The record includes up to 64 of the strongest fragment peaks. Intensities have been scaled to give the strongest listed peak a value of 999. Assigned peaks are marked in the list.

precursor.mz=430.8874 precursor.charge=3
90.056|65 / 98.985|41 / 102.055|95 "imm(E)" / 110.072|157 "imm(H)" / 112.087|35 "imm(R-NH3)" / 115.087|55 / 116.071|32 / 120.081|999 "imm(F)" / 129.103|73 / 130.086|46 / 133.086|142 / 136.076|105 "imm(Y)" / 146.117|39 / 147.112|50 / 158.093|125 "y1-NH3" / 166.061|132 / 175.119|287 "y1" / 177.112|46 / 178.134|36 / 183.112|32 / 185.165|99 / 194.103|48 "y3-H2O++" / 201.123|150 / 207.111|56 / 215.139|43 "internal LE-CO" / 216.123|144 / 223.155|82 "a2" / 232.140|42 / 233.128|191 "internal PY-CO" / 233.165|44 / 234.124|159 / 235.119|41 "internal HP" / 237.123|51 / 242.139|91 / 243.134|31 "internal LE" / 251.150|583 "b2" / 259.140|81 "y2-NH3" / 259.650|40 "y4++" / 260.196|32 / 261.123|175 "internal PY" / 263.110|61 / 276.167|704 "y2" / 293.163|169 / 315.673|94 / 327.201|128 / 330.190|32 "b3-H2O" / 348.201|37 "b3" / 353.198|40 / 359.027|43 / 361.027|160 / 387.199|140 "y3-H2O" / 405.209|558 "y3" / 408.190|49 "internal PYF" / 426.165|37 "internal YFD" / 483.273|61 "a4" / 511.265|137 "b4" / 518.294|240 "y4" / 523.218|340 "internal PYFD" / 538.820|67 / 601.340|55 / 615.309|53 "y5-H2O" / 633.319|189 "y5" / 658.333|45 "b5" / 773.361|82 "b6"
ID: LHPYFDLETR [firm, 99%]
Calculated mass: 1289.6404 Da; Intensity explained: 70%; Backbone bonds with an ion: 8 of 9; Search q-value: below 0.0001; Protein's organism: Myxococcus xanthus; Precursor neutral mass: 1289.640 Da; Residues the ladder does not order: L1-H2

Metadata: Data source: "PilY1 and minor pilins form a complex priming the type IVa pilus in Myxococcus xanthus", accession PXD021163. Organism: Myxococcus xanthus DK 1622. Experimental condition: strain: DK1622 derivative. Enzyme: trypsin. The measurements were made on Q Exactive.